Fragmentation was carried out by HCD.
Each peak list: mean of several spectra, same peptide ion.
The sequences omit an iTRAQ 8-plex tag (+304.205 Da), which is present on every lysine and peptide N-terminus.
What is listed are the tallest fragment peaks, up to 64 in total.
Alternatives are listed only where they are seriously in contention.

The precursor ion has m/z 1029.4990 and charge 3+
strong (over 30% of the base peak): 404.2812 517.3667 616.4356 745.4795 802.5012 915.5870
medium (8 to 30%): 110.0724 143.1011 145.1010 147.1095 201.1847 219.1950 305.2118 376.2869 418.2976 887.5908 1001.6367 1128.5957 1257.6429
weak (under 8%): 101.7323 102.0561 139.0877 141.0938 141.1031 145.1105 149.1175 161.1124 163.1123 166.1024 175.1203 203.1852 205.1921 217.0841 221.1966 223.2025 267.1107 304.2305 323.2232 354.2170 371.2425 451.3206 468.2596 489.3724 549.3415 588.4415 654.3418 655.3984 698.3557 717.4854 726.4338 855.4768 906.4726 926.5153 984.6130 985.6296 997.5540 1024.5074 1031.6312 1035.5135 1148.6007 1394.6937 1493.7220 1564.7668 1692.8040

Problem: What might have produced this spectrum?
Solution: LMNNEEISEEAQHEMAAEAGINPVR, confident, 99%

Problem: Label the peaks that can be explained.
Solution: 175.1203 y1; 371.2425 y3; 655.3984 y6; 726.4338 y7; 855.4768 y8; 926.5153 y9; 997.5540 y10; 1128.5957 y11; 1257.6429 y12; 1394.6937 y13; 418.2976 b1; 549.3415 b2; 906.4726 b5; 1035.5135 b6; 1148.6007 b7; 1493.7220 b10; 1564.7668 b11; 1692.8040 b12; 354.2170 y3-NH3; 468.2596 y4-NH3; 102.0561 E immonium; 110.0724 H immonium; 305.2118 intact tag

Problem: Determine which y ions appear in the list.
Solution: y1, y3, y6, y7, y8, y9, y10, y11, y12 and y13.

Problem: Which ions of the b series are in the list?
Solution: b1, b2, b5, b6, b7, b10, b11 and b12.

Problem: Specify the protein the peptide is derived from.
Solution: Uncharacterized protein YmjA (ymjA, P0ACV8), residues 43 to 67.